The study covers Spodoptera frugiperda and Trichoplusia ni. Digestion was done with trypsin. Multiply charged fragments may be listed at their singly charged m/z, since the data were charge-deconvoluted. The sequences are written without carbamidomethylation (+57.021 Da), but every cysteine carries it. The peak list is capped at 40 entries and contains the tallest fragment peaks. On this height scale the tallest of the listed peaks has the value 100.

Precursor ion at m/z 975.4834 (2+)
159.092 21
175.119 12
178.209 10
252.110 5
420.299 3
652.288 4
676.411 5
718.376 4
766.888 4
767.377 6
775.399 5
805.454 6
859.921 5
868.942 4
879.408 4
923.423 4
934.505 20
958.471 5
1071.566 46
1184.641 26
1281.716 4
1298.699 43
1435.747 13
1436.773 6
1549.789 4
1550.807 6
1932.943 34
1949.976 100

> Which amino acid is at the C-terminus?
Arginine, symbol R.

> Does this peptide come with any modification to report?
No reportable modification.

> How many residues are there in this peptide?
Length: 15 residues.

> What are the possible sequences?
1. DVWNHNLHEEFQIIR, probability 0.99

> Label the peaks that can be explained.
prec = 1949.976, y8 = 1071.566, y10 = 1298.699, y9 = 1184.641, imm. W = 159.092, y7 = 934.505, y11 = 1435.747, y1 = 175.119, y6 = 805.454, y13-17^2 = 859.921, y12^2 = 775.399, internal NH = 252.110, y5 = 676.411, b5 = 652.288, y12 = 1549.789, b7 = 879.408, y11^2 = 718.376, y12-17^2 = 766.888

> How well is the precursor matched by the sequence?
The m/z calculates to 975.4845, so the error is -1.1 ppm.

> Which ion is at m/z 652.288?
mz=652.288; ion=b5; description=the first 5 residues (DVWNH), charge 1+

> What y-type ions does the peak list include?
y1, y5, y6, y7, y8, y9, y10, y11 and y12.

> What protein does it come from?
poly(A)-specific ribonuclease (SFRICE_021919, A0A2H1VS46, Spodoptera frugiperda), residues 24 to 38; it is shared, with other genes numbering 2.